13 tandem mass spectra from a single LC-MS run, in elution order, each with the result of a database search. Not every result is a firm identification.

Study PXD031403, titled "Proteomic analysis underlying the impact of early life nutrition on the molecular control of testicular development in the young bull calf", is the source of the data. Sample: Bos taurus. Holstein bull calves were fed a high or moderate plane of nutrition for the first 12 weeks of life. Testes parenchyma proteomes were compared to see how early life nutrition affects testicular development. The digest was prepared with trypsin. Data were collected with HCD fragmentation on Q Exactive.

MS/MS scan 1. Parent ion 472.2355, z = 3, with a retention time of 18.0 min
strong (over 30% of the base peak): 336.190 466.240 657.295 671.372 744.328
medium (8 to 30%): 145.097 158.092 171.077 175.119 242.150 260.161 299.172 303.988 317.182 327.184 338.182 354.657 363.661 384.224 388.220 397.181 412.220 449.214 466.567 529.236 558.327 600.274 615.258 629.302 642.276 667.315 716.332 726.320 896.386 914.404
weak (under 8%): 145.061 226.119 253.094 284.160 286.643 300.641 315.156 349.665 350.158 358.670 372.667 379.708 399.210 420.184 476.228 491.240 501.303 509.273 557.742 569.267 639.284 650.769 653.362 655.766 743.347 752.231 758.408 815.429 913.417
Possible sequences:
#1 GERGEAGSP(+15.99)GIAGP(+15.99)K (prob. 75%)
Ions assigned: internal GS at 145.061; internal P(+15.99)G at 171.077; y2-H2O at 242.150; y2 at 260.161; internal P(+15.99)GI at 284.160; y3-H2O at 299.172; b6++ at 300.641; y3 at 317.182; y7++ at 336.190; b8-H2O++ at 363.661; b8++ at 372.667; y8++ at 379.708; y4 at 388.220; y9-H2O++ at 399.210; internal P(+15.99)GIAG at 412.220; b9-H2O++ at 420.184; prec-NH3+++ at 466.567; y5 at 501.303; b5 at 529.236; y6 at 558.327; b13-H2O++ at 569.267; b6 at 600.274; a7 at 629.302; b7-H2O at 639.284; b7 at 657.295; y7 at 671.372; a8 at 716.332; b8-H2O at 726.320; b8 at 744.328; y8 at 758.408; y9 at 815.429; b10-H2O at 896.386; b10 at 914.404

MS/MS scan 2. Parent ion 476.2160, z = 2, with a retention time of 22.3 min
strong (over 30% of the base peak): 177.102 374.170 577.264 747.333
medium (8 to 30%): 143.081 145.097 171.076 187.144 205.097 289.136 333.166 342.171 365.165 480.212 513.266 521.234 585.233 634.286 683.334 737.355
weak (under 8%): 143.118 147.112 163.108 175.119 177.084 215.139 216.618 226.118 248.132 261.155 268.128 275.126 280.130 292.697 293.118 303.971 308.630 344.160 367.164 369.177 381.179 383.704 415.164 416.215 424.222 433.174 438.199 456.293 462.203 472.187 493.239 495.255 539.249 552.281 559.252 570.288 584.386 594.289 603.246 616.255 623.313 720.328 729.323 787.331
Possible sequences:
#1 GFP(+15.99)GP(+15.99)P(+15.99)GM(+15.99)K (prob. 55%)
Ions assigned: internal P(+15.99)G-CO at 143.081; y1 at 147.112; internal P(+15.99)G at 171.076; a2 at 177.102; b2 at 205.097; y5++ at 289.136; y7-CH4SO++ at 342.171; y7++ at 374.170; y5-CH4SO at 513.266; y6-CH4SO at 570.288; y5 at 577.264; y6 at 634.286; y7-CH4SO at 683.334; y7 at 747.333

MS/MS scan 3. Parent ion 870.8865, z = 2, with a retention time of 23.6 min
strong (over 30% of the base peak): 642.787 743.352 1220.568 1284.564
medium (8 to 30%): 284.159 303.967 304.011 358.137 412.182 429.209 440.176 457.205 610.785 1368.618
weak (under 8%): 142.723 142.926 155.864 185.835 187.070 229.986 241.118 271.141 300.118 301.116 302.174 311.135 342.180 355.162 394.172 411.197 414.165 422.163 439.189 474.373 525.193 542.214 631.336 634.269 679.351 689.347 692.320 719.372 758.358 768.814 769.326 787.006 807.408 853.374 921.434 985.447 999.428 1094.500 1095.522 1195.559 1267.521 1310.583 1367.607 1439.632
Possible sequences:
#1 GENGVP(+15.99)GENGAP(+15.99)GPMGP(+15.99)R (prob. 20%)
#2 GENGVP(+15.99)GENGAP(+15.99)GPM(+15.99)GPR (prob. 10%)
Positional isomers that this scan does not fully resolve.
Ions assigned (best match): b2 at 187.070; y2-NH3 at 271.141; internal P(+15.99)GE at 300.118; b3 at 301.116; b4 at 358.137; internal P(+15.99)GEN at 414.165; a5 at 429.209; b5-H2O at 439.189; b5-NH3 at 440.176; b5 at 457.205; y13-NH3++ at 634.269; y13++ at 642.787; y14++ at 692.320; y7 at 743.352; y10 at 985.447; y13 at 1284.564

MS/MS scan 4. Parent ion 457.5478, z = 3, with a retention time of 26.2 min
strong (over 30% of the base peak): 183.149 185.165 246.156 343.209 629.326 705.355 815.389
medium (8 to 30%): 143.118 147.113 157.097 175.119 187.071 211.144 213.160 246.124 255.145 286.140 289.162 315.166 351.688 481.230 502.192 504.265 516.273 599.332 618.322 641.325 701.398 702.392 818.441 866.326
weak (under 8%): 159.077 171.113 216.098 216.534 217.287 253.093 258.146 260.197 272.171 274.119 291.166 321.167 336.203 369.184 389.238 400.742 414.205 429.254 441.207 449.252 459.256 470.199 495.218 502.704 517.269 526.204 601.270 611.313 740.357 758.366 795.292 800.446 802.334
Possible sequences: unassigned

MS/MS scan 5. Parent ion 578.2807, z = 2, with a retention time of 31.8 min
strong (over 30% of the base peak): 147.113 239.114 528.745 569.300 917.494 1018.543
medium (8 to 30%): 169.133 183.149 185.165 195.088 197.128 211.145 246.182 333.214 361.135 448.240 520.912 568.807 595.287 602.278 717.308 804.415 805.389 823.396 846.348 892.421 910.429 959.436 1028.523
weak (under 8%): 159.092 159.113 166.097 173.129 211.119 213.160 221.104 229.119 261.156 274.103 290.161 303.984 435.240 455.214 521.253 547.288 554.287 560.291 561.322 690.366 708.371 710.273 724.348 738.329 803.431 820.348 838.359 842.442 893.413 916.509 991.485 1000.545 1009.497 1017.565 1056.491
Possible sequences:
#1 VPLEDPEDGGK (prob. 99%)
Matched intensity: 24% | Protein match: Legumain (LGMN, Q95M12) | Species: Bos taurus | Termini: one end was not made by the enzyme | Residues the ladder does not order: P6-D8
Ions assigned: y1 at 147.113; a2 at 169.133; b2 at 197.128; y3 at 261.156; internal PLED at 455.214; y10++ at 528.745; b5 at 554.287; y6 at 602.278; y7 at 717.308; y8 at 846.348; y9 at 959.436; y10 at 1056.491

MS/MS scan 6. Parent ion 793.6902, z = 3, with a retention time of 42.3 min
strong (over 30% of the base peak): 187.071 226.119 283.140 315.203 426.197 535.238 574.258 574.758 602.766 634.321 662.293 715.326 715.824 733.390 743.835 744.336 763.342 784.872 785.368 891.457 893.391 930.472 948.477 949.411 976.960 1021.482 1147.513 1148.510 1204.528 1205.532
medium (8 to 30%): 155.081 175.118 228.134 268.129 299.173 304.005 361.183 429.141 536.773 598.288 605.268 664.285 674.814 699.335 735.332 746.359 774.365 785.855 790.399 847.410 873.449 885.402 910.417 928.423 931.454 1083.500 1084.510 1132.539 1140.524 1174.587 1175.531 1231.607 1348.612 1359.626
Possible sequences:
#1 EMGEIPGESTPTESSTESSQPAK (prob. 90%)
Matched intensity: 9% | Protein match: Chloride channel CLIC-like protein 1 (CLCC1, Q1LZF8) | Species: Bos taurus | Residues the ladder does not order: E1-I5, P6-T10, P11-E13, E17-Q20, P21-K23
Ions assigned: y3 at 315.203; b4-H2O at 429.141; y13++ at 674.814; y7 at 746.359; y8 at 847.410; y18++ at 910.417; y10 at 1021.482; y13 at 1348.612

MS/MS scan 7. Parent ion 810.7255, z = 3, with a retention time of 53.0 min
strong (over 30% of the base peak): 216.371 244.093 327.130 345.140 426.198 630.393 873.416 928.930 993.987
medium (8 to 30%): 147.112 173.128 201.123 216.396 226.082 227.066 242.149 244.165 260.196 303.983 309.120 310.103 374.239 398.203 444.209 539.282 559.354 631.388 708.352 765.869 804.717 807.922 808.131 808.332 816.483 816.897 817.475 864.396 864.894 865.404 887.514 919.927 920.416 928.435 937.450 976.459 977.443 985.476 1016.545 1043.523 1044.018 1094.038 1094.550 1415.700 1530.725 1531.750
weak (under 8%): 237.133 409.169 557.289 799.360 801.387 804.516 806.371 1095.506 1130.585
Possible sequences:
#1 DQTVIQNTDGNNNEAWAK(+57.02)NLK (prob. 90%)
Matched intensity: 76% | Protein match: Serotransferrin (TF, Q29443) | Species: Bos taurus | Residues the ladder does not order: D1-Q2, N7-T8, G10-N12
Ions assigned: y1 at 147.112; internal TV-CO at 173.128; internal TV at 201.123; b2-H2O at 226.082; b2-NH3 at 227.066; internal IQ at 242.149; b2 at 244.093; y2 at 260.196; b3-H2O at 327.130; b3 at 345.140; y3 at 374.239; b4-H2O at 426.198; b4 at 444.209; b5-H2O at 539.282; b5 at 557.289; y4 at 559.354; y5 at 630.393; y12++ at 708.352; y13++ at 765.869; prec-H2O+++ at 804.717; y6 at 816.483; y15-H2O++ at 864.396; y15-NH3++ at 864.894; y15-NH3++ iso1 at 865.404; y15++ at 873.416; y7 at 887.514; y16-H2O++ at 928.435; y16-NH3++ at 928.930; y16++ at 937.450; y17-NH3++ at 985.476; y17++ at 993.987; y8 at 1016.545; y18++ at 1043.523; y18++ iso1 at 1044.018; y19++ at 1094.038; y9 at 1130.585; y12 at 1415.700; y13 at 1530.725

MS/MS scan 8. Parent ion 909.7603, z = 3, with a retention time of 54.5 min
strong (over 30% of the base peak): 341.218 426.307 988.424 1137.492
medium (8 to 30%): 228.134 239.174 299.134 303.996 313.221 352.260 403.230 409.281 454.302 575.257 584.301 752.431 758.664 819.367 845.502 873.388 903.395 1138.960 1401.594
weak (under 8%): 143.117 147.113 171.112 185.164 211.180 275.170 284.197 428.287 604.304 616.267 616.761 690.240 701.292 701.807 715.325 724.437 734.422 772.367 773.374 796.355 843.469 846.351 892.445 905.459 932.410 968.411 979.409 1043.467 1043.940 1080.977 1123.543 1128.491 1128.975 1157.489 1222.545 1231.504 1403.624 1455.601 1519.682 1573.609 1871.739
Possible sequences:
#1 GLLGLP(+15.99)GQP(+15.99)GPP(+15.99)GHP(+15.99)GP(+15.99)P(+15.99)GEP(+15.99)GMDGAAGK (prob. 30%)
#2 GLLGLP(+15.99)GQP(+15.99)GPP(+15.99)GHP(+15.99)GP(+15.99)P(+15.99)GEPGM(+15.99)DGAAGK (prob. 5%)
Positional isomers that this scan does not fully resolve.
Ions assigned (best match): a2 at 143.117; y1 at 147.113; b2 at 171.112; y3 at 275.170; b3 at 284.197; internal P(+15.99)GQ at 299.134; a4 at 313.221; b4 at 341.218; y5 at 403.230; a5 at 426.307; b5 at 454.302; internal P(+15.99)GPP(+15.99)GH at 575.257; y13++ at 616.267; a8 at 724.437; b8-H2O at 734.422; b8 at 752.431; y9 at 819.367; y18-NH3++ at 846.351; y19++ at 903.395; y21++ at 988.424; y22-NH3++ at 1043.940; y24-H2O++ at 1128.491; y24-NH3++ at 1128.975; y24++ at 1137.492; y26++ at 1222.545; y15 at 1401.594

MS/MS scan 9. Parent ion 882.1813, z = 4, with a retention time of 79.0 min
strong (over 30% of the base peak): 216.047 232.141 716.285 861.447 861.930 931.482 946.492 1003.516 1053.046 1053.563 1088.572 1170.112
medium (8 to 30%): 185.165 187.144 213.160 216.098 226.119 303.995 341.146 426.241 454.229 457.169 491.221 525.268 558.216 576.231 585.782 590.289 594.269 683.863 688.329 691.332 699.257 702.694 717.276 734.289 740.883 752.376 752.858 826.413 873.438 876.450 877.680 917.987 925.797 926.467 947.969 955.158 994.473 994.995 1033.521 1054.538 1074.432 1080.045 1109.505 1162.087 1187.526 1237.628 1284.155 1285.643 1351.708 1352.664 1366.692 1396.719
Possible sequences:
#1 SN(+0.98)GTNTSAPQDIYAVNGIAFHPVHGTLATVGSDGR (prob. 85%)
#2 SNGTN(+0.98)TSAPQDIYAVNGIAFHPVHGTLATVGSDGR (prob. 10%)
Positional isomers that this scan does not fully resolve.
Matched intensity: 62% | Protein match: mRNA export factor (RAE1, Q5E9A4) | Species: Bos taurus | Residues the ladder does not order: S1-T6, P9-Q10, A19-F20, P22-H24, G25-A28, G31-D33, G34-R35
Ions assigned (best match): internal TN at 216.098; internal PQ at 226.119; y2 at 232.141; internal PQD at 341.146; internal PQDI at 454.229; b5-H2O at 457.169; y5 at 491.221; b6-H2O at 558.216; b6 at 576.231; y6 at 590.289; y14++ at 683.863; internal PQDIYA at 688.329; y7 at 691.332; b8-H2O at 716.285; b8-NH3 at 717.276; b8 at 734.289; y15++ at 752.376; y17++ at 861.447; prec-H2O++++ at 877.680; y18++ at 917.987; y27+++ at 931.482; y19++ at 946.492; y28+++ at 955.158; y20-NH3++ at 994.995; y20++ at 1003.516; y11 at 1033.521; y21++ at 1053.046; b11 at 1074.432; y22-NH3++ at 1080.045; y22++ at 1088.572; y23++ at 1170.112; b12 at 1187.526; y25++ at 1284.155; y14 at 1366.692; y27++ at 1396.719

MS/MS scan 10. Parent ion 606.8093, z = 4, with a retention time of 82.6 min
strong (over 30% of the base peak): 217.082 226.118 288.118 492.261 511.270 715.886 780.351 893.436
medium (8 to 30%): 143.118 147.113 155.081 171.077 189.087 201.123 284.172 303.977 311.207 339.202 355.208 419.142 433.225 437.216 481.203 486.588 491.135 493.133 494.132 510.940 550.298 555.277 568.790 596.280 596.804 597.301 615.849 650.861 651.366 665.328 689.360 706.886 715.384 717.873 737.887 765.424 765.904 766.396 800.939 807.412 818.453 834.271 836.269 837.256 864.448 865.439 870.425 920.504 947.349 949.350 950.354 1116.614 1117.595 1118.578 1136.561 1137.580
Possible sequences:
#1 AVEHLDDLPGALSE(+57.02)LSDLHAHK (prob. 40%)
Ions assigned: a2 at 143.118; y1 at 147.113; internal PGA at 226.118; y2 at 284.172; internal LPGA at 339.202; y3 at 355.208; b4 at 437.216; internal HLDD at 481.203; y4 at 492.261; y14+++ at 511.270; b5 at 550.298; y10++ at 597.301; b6 at 665.328; y12++ at 689.360; y13++ at 717.873; y14++ at 766.396; b7 at 780.351; y7 at 807.412; a8 at 865.439; b8 at 893.436; y8 at 920.504

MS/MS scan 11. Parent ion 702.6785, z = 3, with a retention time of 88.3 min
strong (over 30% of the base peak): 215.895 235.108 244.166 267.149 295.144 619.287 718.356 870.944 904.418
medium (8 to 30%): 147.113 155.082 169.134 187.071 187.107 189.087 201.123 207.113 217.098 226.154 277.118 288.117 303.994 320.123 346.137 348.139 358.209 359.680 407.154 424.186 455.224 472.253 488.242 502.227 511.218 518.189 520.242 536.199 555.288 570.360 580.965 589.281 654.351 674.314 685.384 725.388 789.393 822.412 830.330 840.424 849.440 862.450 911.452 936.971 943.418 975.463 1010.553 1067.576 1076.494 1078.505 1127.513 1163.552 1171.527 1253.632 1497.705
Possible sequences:
#1 FSMPGFK(+58.01)GEGPEVDVNLPK (prob. 70%)
Ions assigned: y1 at 147.113; a2 at 207.113; b2-H2O at 217.098; y2-H2O at 226.154; b2 at 235.108; y2 at 244.166; b3-H2O at 348.139; internal FK(+58.01)GE at 520.242; y5 at 570.360; y16+++ at 580.965; internal PGFK(+58.01)GE at 674.314; y6 at 685.384; y15++ at 822.412; y16++ at 870.944; y9 at 1010.553; y10 at 1067.576; y12 at 1253.632

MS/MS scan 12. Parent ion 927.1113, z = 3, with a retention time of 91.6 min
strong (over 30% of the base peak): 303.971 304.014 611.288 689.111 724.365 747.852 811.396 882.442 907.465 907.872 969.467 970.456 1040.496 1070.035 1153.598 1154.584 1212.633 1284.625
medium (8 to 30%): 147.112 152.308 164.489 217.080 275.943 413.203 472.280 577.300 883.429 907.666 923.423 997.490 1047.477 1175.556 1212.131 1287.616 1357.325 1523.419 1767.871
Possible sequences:
#1 WSPTGPGTSNPNANLMLASASFDSTVR isolated at M+1 (prob. 90%)
Matched intensity: 36% | Protein match: F-box-like/WD repeat-containing protein TBL1XR1 (TBL1XR1, A0A3Q1LYN1) | Species: Bos taurus | Residues the ladder does not order: W1-L15, D23-R27
Ions assigned: y5 at 577.300; y6 at 724.365; y14-NH3++ at 747.852; y7 at 811.396; y8 at 882.442; y9 at 969.467; y10 at 1040.496; y11 at 1153.598; y12 at 1284.625; y26-H2O++ at 1287.616

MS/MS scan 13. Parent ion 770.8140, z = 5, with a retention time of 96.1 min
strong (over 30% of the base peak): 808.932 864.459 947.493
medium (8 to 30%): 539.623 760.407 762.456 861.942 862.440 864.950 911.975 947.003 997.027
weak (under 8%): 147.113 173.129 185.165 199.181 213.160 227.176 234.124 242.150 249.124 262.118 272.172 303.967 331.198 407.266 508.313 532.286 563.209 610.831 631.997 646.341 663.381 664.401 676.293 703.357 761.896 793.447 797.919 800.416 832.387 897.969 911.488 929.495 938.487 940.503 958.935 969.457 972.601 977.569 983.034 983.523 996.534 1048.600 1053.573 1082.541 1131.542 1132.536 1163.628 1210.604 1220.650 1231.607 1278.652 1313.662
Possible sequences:
#1 VLLEAHVPLPHGTDN(+0.98)EVAVLQPPLVQLHEGNPYPR (prob. 85%)
Matched intensity: 74% | Protein match: Collagen type XVIII alpha 1 chain (COL18A1, F1N6W9) | Species: Bos taurus | Residues the ladder does not order: V1-L2, L3-H6, P8-L9, P10-N15, P23-V25, P32-Y33, P34-R35
Ions assigned: a2 at 185.165; internal LL-CO at 199.181; b2 at 213.160; internal LL at 227.176; internal LQ at 242.150; y2 at 272.172; internal VPLP at 407.266; b5-H2O at 508.313; y4 at 532.286; y14+++ at 539.623; b18+++ at 631.997; y5 at 646.341; b6 at 663.381; y6 at 703.357; y13++ at 760.407; b7 at 762.456; b15++ at 797.919; y14-NH3++ at 800.416; y14++ at 808.932; y7 at 832.387; b16++ at 862.440; y15-NH3++ at 864.459; b17++ at 911.975; y16++ at 929.495; b18-H2O++ at 938.487; b18++ at 947.493; y8 at 969.457; b9 at 972.601; b19++ at 997.027; b20++ at 1053.573; y9 at 1082.541; y10 at 1210.604; y24-H2O++ at 1313.662